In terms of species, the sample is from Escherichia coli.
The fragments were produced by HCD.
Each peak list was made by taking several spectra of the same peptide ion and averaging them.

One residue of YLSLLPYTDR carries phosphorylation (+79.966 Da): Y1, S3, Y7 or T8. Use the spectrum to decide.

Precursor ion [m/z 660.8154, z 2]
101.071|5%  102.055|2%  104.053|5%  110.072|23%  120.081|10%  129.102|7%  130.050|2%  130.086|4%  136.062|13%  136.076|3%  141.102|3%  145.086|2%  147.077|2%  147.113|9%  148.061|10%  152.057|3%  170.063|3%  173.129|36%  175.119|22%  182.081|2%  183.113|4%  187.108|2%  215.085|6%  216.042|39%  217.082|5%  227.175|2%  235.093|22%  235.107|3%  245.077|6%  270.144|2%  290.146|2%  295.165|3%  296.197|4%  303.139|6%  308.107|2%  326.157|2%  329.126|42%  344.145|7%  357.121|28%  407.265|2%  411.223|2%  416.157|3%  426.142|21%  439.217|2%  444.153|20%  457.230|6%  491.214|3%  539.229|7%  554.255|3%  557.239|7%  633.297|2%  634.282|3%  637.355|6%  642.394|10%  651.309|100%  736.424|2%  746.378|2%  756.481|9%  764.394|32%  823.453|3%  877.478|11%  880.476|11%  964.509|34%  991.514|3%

The observation of b2 at 357.121 and y8 at 964.509 is consistent with Y1 and inconsistent with S3. The ions y5 at 651.309, y6 at 764.394 and y8 at 964.509 fit Y1 and not Y7. Evidence: y5 at 651.309, y6 at 764.394 and y8 at 964.509. Fits Y1. Does not fit T8. The modification lies on Y1, hence Y[Phospho]LSLLPYTDR.

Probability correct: 0.99
Annotated peaks: 175.119 [y1 +R]; 290.146 [y2 +D]; 554.255 [y4 +YT]; 651.309 [y5 +P]; 326.157 [y5 2+]; 764.394 [y6 +L]; 877.478 [y7 +L]; 964.509 [y8 +S]; 357.121 [b2 +Y[Phospho]L]; 444.153 [b3 +S]; 557.239 [b4 +L]; 633.297 [y5-H2O]; 634.282 [y5-NH3]; 746.378 [y6-H2O]; 426.142 [b3-H2O]; 539.229 [b4-H2O]; 216.042 [a1]; 329.126 [a2]; 416.157 [a3]; 217.082 [internal-TD]; 227.175 [internal-LL]; 136.076 [imm(Y)]